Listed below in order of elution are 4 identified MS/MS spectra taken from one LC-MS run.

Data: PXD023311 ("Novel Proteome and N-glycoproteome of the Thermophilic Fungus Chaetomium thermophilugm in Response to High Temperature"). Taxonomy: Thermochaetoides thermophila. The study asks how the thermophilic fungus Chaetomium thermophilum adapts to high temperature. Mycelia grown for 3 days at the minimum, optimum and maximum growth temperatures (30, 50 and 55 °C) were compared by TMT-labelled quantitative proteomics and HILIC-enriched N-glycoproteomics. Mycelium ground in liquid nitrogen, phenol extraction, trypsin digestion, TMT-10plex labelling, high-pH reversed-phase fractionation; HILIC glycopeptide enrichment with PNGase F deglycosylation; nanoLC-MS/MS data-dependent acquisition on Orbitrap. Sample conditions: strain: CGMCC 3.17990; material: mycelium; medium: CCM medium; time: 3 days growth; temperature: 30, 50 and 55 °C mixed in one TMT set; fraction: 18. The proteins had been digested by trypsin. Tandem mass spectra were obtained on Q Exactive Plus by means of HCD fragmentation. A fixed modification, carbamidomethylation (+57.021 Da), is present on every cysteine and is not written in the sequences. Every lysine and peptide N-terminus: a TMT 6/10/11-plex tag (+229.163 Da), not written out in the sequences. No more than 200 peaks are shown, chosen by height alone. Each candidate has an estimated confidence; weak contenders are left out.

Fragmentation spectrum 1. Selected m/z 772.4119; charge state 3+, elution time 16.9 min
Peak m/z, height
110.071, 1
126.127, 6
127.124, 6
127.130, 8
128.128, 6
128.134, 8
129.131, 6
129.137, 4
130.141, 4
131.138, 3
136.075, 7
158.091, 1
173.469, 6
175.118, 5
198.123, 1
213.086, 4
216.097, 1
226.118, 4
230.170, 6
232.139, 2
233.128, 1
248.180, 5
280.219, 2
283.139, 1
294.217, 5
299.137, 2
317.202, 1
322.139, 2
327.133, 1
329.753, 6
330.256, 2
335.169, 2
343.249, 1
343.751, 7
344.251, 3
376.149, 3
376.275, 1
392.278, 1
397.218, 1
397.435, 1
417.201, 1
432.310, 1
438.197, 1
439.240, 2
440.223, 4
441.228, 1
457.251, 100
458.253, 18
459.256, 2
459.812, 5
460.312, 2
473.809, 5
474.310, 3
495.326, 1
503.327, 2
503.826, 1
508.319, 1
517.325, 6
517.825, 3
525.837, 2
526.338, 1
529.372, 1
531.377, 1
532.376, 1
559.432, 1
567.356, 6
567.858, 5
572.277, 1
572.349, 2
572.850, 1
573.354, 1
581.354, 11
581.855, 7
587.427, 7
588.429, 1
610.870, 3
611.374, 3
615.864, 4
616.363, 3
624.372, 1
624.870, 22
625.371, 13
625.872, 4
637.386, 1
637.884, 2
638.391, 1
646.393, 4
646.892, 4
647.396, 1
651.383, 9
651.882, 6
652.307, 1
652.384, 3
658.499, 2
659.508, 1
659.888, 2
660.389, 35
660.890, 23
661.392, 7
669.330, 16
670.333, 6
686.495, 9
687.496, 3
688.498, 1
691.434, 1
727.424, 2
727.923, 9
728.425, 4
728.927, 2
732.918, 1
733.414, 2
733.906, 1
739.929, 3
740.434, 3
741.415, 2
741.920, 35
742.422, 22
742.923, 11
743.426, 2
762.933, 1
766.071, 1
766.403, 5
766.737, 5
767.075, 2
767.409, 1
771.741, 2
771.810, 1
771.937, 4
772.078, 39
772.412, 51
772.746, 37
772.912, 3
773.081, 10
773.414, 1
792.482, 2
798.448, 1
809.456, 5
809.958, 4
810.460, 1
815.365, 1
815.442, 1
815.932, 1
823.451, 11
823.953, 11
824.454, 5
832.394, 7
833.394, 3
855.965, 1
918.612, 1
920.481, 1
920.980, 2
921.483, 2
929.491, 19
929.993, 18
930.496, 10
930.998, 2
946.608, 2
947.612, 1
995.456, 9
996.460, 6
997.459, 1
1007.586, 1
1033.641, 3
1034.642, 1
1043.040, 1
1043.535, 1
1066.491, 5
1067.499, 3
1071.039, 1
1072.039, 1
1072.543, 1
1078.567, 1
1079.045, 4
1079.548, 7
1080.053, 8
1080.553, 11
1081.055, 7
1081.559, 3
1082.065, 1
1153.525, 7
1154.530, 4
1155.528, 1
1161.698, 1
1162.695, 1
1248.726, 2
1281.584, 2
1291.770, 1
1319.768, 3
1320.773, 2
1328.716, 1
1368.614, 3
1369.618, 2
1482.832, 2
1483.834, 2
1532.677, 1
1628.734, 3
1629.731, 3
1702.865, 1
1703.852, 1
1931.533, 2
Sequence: KVPYSQSAYYPDPQGR picked at isotope +1 (very strong)
Peak labels:
- 175.12: y1
- 232.14: y2
- 457.25: y4
- 572.28: y5
- 669.33: y6
- 335.17: y6(2+)
- 832.39: y7
- 995.46: y8
- 1066.49: y9
- 1153.53: y10
- 1281.58: y11
- 1368.61: y12
- 1628.73: y14
- 587.43: b1
- 294.22: b1(2+)
- 686.50: b2
- 343.75: b2(2+)
- 392.28: b3(2+)
- 946.61: b4
- 473.81: b4(2+)
- 1033.64: b5
- 517.33: b5(2+)
- 1161.70: b6
- 581.35: b6(2+)
- 1248.73: b7
- 624.87: b7(2+)
- 1319.77: b8
- 660.39: b8(2+)
- 1482.83: b9
- 741.92: b9(2+)
- 823.45: b10(2+)
- 929.49: b12(2+)
- 158.09: y1-NH3
- 439.24: y4-H2O
- 440.22: y4-NH3
- 652.31: y6-NH3
- 815.37: y7-NH3
- 508.32: b5-H2O(2+)
- 572.35: b6-H2O(2+)
- 615.86: b7-H2O(2+)
- 651.38: b8-H2O(2+)
- 732.92: b9-H2O(2+)
- 920.48: b12-H2O(2+)
- 920.98: b12-NH3(2+)
- 559.43: a1
- 658.50: a2
- 918.61: a4
- 1291.77: a8
- 766.07: p-H2O(3+)
- 766.40: p-NH3(3+)
- 772.08: p(3+)
- 198.12: int PQ-CO
- 213.09: int PD
- 216.10: int SQ
- 226.12: int PQ
- 283.14: int PQG
- 299.14: int YY-CO
- 322.14: int SAY
- 327.13: int YY
- 376.15: int YPD
- 438.20: int PDPQ
- 136.08: immonium Y
- 230.17: intact tag
- 126.13: tag reporter
- 127.12: tag reporter
- 127.13: tag reporter
- 128.13: tag reporter
- 128.13: tag reporter
- 129.13: tag reporter
- 129.14: tag reporter
- 130.14: tag reporter
- 131.14: tag reporter
- 344.25: b2(2+) 13C
- 441.23: y4-NH3 13C
- 458.25: y4 13C
- 459.26: y4 13C2
- 474.31: b4(2+) 13C
- 517.83: b5(2+) 13C
- 572.85: b6-H2O(2+) 13C
- 573.35: b6-H2O(2+) 13C2
- 581.86: b6(2+) 13C
- 588.43: b1 13C
- 616.36: b7-H2O(2+) 13C
- 625.37: b7(2+) 13C
- 625.87: b7(2+) 13C2
- 651.88: b8-H2O(2+) 13C
- 652.38: b8-H2O(2+) 13C2
- 659.51: a2 13C
- 660.89: b8(2+) 13C
- 661.39: b8(2+) 13C2
- 670.33: y6 13C
- 687.50: b2 13C
- 688.50: b2 13C2
- 733.41: b9-H2O(2+) 13C
- 742.42: b9(2+) 13C
- 742.92: b9(2+) 13C2
- 743.43: b9(2+) 13C3
- 766.74: p-NH3(3+) 13C
- 767.08: p-NH3(3+) 13C2
- 767.41: p-NH3(3+) 13C3
- 772.41: p(3+) 13C
- 772.75: p(3+) 13C2
- 773.08: p(3+) 13C3
- 823.95: b10(2+) 13C
- 824.45: b10(2+) 13C2
- 833.39: y7 13C
- 921.48: b12-NH3(2+) 13C
- 929.99: b12(2+) 13C
- 930.50: b12(2+) 13C2
- 931.00: b12(2+) 13C3
- 947.61: b4 13C
- 996.46: y8 13C
- 997.46: y8 13C2
- 1034.64: b5 13C
- 1067.50: y9 13C
- 1154.53: y10 13C
- 1155.53: y10 13C2
- 1162.70: b6 13C
- 1320.77: b8 13C
- 1369.62: y12 13C
- 1483.83: b9 13C
- 1629.73: y14 13C

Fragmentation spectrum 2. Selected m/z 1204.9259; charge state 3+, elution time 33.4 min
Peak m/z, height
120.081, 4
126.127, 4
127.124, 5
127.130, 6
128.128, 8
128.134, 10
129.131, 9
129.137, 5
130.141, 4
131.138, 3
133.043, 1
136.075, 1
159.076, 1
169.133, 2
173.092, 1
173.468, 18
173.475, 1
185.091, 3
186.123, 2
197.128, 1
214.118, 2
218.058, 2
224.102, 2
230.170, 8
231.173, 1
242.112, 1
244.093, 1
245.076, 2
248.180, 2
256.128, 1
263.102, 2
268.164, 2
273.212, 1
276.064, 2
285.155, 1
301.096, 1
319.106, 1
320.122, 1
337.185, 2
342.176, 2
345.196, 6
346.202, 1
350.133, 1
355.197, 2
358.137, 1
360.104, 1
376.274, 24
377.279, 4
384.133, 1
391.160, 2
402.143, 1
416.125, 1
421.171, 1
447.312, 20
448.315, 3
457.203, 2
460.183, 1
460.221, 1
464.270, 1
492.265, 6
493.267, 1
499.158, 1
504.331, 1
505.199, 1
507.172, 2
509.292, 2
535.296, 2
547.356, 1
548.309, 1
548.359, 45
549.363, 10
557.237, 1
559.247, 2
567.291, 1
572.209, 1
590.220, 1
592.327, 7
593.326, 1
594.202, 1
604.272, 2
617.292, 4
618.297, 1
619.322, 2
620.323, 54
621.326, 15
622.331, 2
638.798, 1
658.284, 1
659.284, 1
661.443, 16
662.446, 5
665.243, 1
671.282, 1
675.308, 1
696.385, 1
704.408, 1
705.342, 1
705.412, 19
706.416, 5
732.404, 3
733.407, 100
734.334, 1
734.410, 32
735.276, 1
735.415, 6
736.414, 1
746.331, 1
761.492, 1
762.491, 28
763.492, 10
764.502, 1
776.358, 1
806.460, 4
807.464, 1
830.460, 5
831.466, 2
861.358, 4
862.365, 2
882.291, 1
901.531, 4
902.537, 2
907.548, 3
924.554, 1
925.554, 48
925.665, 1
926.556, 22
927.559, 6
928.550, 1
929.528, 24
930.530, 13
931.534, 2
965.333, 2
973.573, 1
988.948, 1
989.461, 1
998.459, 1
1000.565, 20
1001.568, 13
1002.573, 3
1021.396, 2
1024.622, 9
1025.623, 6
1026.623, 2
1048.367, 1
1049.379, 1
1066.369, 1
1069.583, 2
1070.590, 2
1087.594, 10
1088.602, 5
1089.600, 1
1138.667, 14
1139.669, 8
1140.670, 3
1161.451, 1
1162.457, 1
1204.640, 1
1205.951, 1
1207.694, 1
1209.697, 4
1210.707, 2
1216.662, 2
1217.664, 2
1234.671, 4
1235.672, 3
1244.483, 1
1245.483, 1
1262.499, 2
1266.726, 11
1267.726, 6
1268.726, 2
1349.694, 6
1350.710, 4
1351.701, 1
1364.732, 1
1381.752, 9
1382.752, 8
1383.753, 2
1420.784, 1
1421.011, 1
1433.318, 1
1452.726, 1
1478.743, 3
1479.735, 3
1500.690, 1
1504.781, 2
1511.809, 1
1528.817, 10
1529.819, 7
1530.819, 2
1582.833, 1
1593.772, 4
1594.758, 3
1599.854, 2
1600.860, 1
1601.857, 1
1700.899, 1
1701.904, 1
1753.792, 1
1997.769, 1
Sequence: DFQIPVASFDEDCGTTAFDGANVYTITAK picked at isotope +1 (very strong)
Peak labels:
- 376.27: y1
- 447.31: y2
- 548.36: y3
- 661.44: y4
- 762.49: y5
- 925.55: y6
- 1024.62: y7
- 1138.67: y8
- 1209.70: y9
- 1266.73: y10
- 1381.75: y11
- 1528.82: y12
- 1599.85: y13
- 1700.90: y14
- 345.20: b1
- 492.27: b2
- 620.32: b3
- 733.41: b4
- 830.46: b5
- 929.53: b6
- 1000.57: b7
- 1087.59: b8
- 1234.67: b9
- 1349.69: b10
- 1478.74: b11
- 1593.77: b12
- 1753.79: b13
- 907.55: y6-H2O
- 1364.73: y11-NH3
- 1582.83: y13-NH3
- 1069.58: b8-H2O
- 1216.66: b9-H2O
- 464.27: a2
- 592.33: a3
- 705.41: a4
- 901.53: a6
- 159.08: int AS
- 169.13: int PV-CO
- 173.09: int TA
- 186.12: int NV-CO
- 197.13: int PV
- 214.12: int NV
- 218.06: int CG
- 244.09: int DGA
- 245.08: int DE
- 263.10: int FD
- 268.16: int PVA
- 276.06: int DC
- 285.16: int ANV
- 301.10: int CGT-H2O
- 319.11: int CGT
- 320.12: int FDG
- 342.18: int GANV
- 350.13: int SFD
- 355.20: int PVAS
- 358.14: int DGAN
- 360.10: int DED
- 391.16: int AFDG
- 421.17: int ASFD
- 507.17: int FDED
- 617.29: int PVASFD
- 120.08: immonium F
- 133.04: immonium C(cam)
- 136.08: immonium Y
- 230.17: intact tag
- 126.13: tag reporter
- 127.12: tag reporter
- 127.13: tag reporter
- 128.13: tag reporter
- 128.13: tag reporter
- 129.13: tag reporter
- 129.14: tag reporter
- 130.14: tag reporter
- 131.14: tag reporter
- 231.17: intact tag 13C
- 346.20: b1 13C
- 377.28: y1 13C
- 448.32: y2 13C
- 493.27: b2 13C
- 549.36: y3 13C
- 593.33: a3 13C
- 618.30: int PVASFD 13C
- 621.33: b3 13C
- 622.33: b3 13C2
- 662.45: y4 13C
- 706.42: a4 13C
- 734.41: b4 13C
- 735.42: b4 13C2
- 736.41: b4 13C3
- 763.49: y5 13C
- 764.50: y5 13C2
- 831.47: b5 13C
- 902.54: a6 13C
- 926.56: y6 13C
- 927.56: y6 13C2
- 930.53: b6 13C
- 931.53: b6 13C2
- 1001.57: b7 13C
- 1002.57: b7 13C2
- 1025.62: y7 13C
- 1026.62: y7 13C2
- 1070.59: b8-H2O 13C
- 1088.60: b8 13C
- 1089.60: b8 13C2
- 1139.67: y8 13C
- 1140.67: y8 13C2
- 1210.71: y9 13C
- 1217.66: b9-H2O 13C
- 1235.67: b9 13C
- 1267.73: y10 13C
- 1268.73: y10 13C2
- 1382.75: y11 13C
- 1383.75: y11 13C2
- 1479.74: b11 13C
- 1529.82: y12 13C
- 1530.82: y12 13C2
- 1600.86: y13 13C
- 1601.86: y13 13C2
- 1701.90: y14 13C

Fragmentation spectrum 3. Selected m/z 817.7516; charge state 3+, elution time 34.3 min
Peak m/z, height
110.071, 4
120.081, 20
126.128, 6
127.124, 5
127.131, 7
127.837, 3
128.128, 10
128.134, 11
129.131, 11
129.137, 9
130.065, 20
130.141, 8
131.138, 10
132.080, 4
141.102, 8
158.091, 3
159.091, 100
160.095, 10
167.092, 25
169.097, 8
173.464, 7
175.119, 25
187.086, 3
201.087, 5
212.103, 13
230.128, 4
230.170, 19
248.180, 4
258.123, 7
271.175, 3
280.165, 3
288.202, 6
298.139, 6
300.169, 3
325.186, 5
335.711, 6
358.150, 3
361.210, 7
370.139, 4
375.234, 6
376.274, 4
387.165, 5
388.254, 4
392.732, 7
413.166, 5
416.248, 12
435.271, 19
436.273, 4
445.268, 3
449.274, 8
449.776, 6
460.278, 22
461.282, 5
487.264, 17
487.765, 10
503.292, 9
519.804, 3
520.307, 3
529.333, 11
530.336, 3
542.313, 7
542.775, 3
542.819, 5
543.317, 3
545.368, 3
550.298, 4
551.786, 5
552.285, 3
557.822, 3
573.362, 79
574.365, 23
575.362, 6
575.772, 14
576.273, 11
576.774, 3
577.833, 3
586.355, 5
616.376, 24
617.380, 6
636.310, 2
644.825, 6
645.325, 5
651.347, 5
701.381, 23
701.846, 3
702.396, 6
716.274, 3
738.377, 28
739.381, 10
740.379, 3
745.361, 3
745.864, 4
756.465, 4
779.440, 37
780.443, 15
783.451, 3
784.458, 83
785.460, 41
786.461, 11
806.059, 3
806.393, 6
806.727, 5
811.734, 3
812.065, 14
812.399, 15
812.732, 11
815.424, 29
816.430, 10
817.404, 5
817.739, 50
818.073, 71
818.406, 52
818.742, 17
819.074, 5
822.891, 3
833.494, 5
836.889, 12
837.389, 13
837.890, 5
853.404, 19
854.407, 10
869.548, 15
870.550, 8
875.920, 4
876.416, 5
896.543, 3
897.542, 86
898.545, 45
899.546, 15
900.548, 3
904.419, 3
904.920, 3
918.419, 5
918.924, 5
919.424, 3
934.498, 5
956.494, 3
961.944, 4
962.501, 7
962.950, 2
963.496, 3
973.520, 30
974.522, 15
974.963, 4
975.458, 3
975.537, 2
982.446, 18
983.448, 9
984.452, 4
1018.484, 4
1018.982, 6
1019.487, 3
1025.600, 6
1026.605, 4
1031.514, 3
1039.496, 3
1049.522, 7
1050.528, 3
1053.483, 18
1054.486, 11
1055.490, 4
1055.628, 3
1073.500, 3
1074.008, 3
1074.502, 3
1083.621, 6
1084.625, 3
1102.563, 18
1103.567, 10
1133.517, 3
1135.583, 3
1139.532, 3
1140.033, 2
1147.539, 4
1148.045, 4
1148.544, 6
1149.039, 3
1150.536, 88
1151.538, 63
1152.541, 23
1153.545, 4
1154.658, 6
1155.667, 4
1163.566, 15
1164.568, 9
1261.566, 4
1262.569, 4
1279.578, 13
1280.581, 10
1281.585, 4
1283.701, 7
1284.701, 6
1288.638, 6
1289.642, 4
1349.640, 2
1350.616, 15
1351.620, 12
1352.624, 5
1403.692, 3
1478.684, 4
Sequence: MVLPNLW(ox)AEPAEDSTDFIR picked at isotope +2 (very strong)
Peak labels:
- 175.12: y1
- 288.20: y2
- 435.27: y3
- 550.30: y4
- 651.35: y5
- 738.38: y6
- 853.40: y7
- 982.45: y8
- 1053.48: y9
- 1150.54: y10
- 575.77: y10(2+)
- 1279.58: y11
- 1350.62: y12
- 361.21: b1
- 460.28: b2
- 573.36: b3
- 784.46: b5
- 897.54: b6
- 158.09: y1-NH3
- 271.18: y2-NH3
- 1133.52: y10-NH3
- 1261.57: y11-H2O
- 545.37: a3
- 756.47: a5
- 869.55: a6
- 141.10: int PA-CO
- 169.10: int PA
- 201.09: int AE
- 212.10: int PN
- 298.14: int AEP
- 325.19: int LPN
- 413.17: int PAED
- 120.08: immonium F
- 159.09: immonium W
- 230.17: intact tag
- 126.13: tag reporter
- 127.12: tag reporter
- 127.13: tag reporter
- 128.13: tag reporter
- 128.13: tag reporter
- 129.13: tag reporter
- 129.14: tag reporter
- 130.14: tag reporter
- 131.14: tag reporter
- 160.10: immonium W 13C
- 436.27: y3 13C
- 461.28: b2 13C
- 574.37: b3 13C
- 576.27: y10(2+) 13C
- 576.77: y10(2+) 13C2
- 739.38: y6 13C
- 740.38: y6 13C2
- 785.46: b5 13C
- 786.46: b5 13C2
- 854.41: y7 13C
- 870.55: a6 13C
- 898.55: b6 13C
- 899.55: b6 13C2
- 900.55: b6 13C3
- 983.45: y8 13C
- 984.45: y8 13C2
- 1054.49: y9 13C
- 1055.49: y9 13C2
- 1151.54: y10 13C
- 1152.54: y10 13C2
- 1153.55: y10 13C3
- 1262.57: y11-H2O 13C
- 1280.58: y11 13C
- 1281.59: y11 13C2
- 1351.62: y12 13C
- 1352.62: y12 13C2

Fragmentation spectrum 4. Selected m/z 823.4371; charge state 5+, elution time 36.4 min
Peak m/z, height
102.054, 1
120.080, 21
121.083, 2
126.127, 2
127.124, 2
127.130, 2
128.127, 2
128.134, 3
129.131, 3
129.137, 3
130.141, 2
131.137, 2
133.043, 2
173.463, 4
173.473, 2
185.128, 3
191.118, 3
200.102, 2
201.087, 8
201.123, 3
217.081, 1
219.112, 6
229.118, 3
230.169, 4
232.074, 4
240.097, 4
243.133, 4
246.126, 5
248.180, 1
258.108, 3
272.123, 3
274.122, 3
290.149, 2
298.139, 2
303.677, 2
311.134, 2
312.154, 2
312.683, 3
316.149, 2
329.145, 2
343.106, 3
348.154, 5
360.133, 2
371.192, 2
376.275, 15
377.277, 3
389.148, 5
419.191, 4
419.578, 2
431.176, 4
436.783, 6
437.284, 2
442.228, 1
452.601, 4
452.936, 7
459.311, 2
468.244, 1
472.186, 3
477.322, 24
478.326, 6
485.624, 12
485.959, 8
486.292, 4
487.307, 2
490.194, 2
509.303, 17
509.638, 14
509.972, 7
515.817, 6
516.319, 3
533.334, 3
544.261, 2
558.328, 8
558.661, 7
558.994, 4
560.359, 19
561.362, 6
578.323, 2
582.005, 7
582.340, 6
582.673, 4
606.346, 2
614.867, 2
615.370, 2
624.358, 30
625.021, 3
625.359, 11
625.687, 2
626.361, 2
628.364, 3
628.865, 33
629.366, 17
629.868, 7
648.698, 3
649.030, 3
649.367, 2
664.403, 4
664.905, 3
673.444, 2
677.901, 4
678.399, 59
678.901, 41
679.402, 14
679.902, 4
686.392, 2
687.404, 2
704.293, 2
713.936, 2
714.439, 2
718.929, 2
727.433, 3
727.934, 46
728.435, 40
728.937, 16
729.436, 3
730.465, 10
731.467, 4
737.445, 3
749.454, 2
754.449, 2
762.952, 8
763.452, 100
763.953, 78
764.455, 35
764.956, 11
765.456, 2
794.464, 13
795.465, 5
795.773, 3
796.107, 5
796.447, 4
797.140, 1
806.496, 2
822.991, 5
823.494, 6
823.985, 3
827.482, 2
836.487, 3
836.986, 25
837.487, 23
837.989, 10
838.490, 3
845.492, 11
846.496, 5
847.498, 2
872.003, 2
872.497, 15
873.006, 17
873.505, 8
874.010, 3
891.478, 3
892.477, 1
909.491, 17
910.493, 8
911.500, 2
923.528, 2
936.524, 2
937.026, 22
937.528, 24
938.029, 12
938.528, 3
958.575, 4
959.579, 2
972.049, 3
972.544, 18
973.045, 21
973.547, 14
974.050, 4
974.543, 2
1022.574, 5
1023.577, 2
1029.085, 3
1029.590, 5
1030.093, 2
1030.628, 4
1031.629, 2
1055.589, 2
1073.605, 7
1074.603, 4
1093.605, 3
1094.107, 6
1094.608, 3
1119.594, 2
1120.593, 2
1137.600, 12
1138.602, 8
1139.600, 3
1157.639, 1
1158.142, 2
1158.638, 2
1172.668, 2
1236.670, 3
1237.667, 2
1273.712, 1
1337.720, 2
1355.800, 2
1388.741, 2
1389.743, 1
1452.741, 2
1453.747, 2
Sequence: GKLDGTPEVVAFAEALEQACIDTVDIDGIM(ox)TK picked at isotope +3 (strong)
Peak labels:
- 376.28: y1
- 477.32: y2
- 624.36: y3
- 312.68: y3(2+)
- 737.45: y4
- 794.46: y5
- 909.49: y6
- 1022.57: y7
- 1137.60: y8
- 1236.67: y9
- 1337.72: y10
- 1452.74: y11
- 436.78: b4(2+)
- 1030.63: b6
- 515.82: b6(2+)
- 628.87: b8(2+)
- 1355.80: b9
- 678.40: b9(2+)
- 727.93: b10(2+)
- 763.45: b11(2+)
- 836.99: b12(2+)
- 872.50: b13(2+)
- 937.03: b14(2+)
- 972.54: b15(2+)
- 1029.09: b16(2+)
- 1093.61: b17(2+)
- 1157.64: b18(2+)
- 459.31: y2-H2O
- 560.36: y3-CH4SO
- 606.35: y3-H2O
- 303.68: y3-H2O(2+)
- 673.44: y4-CH4SO
- 730.47: y5-CH4SO
- 845.49: y6-CH4SO
- 891.48: y6-H2O
- 958.58: y7-CH4SO
- 1073.61: y8-CH4SO
- 1119.59: y8-H2O
- 1172.67: y9-CH4SO
- 1273.71: y10-CH4SO
- 1388.74: y11-CH4SO
- 718.93: b10-H2O(2+)
- 754.45: b11-H2O(2+)
- 185.13: int AL
- 191.12: int AF-CO
- 200.10: int QA
- 201.09: int AE
- 201.12: int TV
- 217.08: int DT
- 219.11: int AF
- 229.12: int LD
- 232.07: int AC
- 240.10: int EQ-H2O
- 243.13: int LE
- 246.13: int CI-CO
- 258.11: int EQ
- 272.12: int AEA
- 274.12: int CI
- 290.15: int AFA
- 298.14: int DTV-H2O
- 311.13: int EQA-H2O
- 316.15: int DTV
- 329.15: int EQA
- 348.15: int FAE
- 360.13: int QAC
- 371.19: int LEQ
- 389.15: int CID
- 419.19: int AFAE
- 431.18: int DTVD
- 442.23: int ALEQ
- 490.19: int CIDT
- 102.05: immonium E
- 120.08: immonium F
- 133.04: immonium C(cam)
- 230.17: intact tag
- 126.13: tag reporter
- 127.12: tag reporter
- 127.13: tag reporter
- 128.13: tag reporter
- 128.13: tag reporter
- 129.13: tag reporter
- 129.14: tag reporter
- 130.14: tag reporter
- 131.14: tag reporter
- 121.08: immonium F 13C
- 377.28: y1 13C
- 437.28: b4(2+) 13C
- 478.33: y2 13C
- 516.32: b6(2+) 13C
- 561.36: y3-CH4SO 13C
- 625.36: y3 13C
- 626.36: y3 13C2
- 629.37: b8(2+) 13C
- 629.87: b8(2+) 13C2
- 678.90: b9(2+) 13C
- 679.40: b9(2+) 13C2
- 679.90: b9(2+) 13C3
- 728.44: b10(2+) 13C
- 728.94: b10(2+) 13C2
- 729.44: b10(2+) 13C3
- 731.47: y5-CH4SO 13C
- 763.95: b11(2+) 13C
- 764.46: b11(2+) 13C2
- 764.96: b11(2+) 13C3
- 795.47: y5 13C
- 837.49: b12(2+) 13C
- 837.99: b12(2+) 13C2
- 838.49: b12(2+) 13C3
- 846.50: y6-CH4SO 13C
- 847.50: y6-CH4SO 13C2
- 873.01: b13(2+) 13C
- 873.51: b13(2+) 13C2
- 874.01: b13(2+) 13C3
- 892.48: y6-H2O 13C
- 910.49: y6 13C
- 911.50: y6 13C2
- 937.53: b14(2+) 13C
- 938.03: b14(2+) 13C2
- 938.53: b14(2+) 13C3
- 959.58: y7-CH4SO 13C
- 973.05: b15(2+) 13C
- 973.55: b15(2+) 13C2
- 974.05: b15(2+) 13C3
- 1023.58: y7 13C
- 1029.59: b16(2+) 13C
- 1030.09: b16(2+) 13C2
- 1031.63: b6 13C
- 1074.60: y8-CH4SO 13C
- 1094.11: b17(2+) 13C
- 1094.61: b17(2+) 13C2
- 1120.59: y8-H2O 13C
- 1138.60: y8 13C
- 1139.60: y8 13C2
- 1158.14: b18(2+) 13C
- 1158.64: b18(2+) 13C2
- 1237.67: y9 13C
- 1389.74: y11-CH4SO 13C
- 1453.75: y11 13C